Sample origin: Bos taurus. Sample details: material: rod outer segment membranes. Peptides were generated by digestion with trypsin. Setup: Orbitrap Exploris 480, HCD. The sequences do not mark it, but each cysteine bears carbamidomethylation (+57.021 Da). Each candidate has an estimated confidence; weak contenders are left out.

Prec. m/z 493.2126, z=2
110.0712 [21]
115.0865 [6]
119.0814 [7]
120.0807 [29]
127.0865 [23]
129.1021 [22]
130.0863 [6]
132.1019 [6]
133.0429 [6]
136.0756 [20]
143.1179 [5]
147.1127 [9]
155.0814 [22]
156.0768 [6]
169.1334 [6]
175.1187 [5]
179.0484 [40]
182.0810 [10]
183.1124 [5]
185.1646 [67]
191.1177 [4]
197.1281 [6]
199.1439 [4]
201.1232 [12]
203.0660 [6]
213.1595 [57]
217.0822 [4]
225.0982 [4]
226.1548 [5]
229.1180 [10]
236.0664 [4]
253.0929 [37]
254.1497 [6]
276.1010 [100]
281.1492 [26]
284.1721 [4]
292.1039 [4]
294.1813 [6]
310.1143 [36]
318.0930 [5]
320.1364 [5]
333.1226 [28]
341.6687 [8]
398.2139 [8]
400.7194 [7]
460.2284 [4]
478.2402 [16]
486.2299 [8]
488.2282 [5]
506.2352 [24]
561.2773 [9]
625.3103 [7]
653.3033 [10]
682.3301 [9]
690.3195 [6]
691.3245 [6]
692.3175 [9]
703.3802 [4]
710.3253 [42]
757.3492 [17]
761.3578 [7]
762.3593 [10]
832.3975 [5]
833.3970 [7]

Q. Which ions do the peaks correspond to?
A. {"y1": 179.0484, "y2": 276.1010, "y3": 333.1226, "b2": 253.0929, "b3": 310.1143, "b5": 506.2352, "b6": 653.3033, "b7": 710.3253, "b3-H2O": 292.1039, "b5-H2O": 488.2282, "b7-H2O": 692.3175, "a2": 225.0982, "a5": 478.2402, "a6": 625.3103, "a7": 682.3301, "internal-GP-CO": 127.0865, "internal-GP": 155.0814, "internal-PV-CO": 169.1334, "internal-PV": 197.1281, "internal-GPV": 254.1497, "H immonium": 110.0712, "F immonium": 120.0807, "C(cam) immonium": 133.0429}

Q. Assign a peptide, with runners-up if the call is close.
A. DHGPVFGPC (99%)

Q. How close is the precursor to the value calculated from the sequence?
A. The theoretical value, m/z 493.2135, yields a relative error of -1.7 ppm.

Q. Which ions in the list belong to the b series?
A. b2, b3, b5, b6 and b7.

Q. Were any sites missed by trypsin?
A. Missed sites: 0.

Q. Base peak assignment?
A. The peak at m/z 276.1010 is the ion y2, which here means the last 2 residues (PC), charge 1+.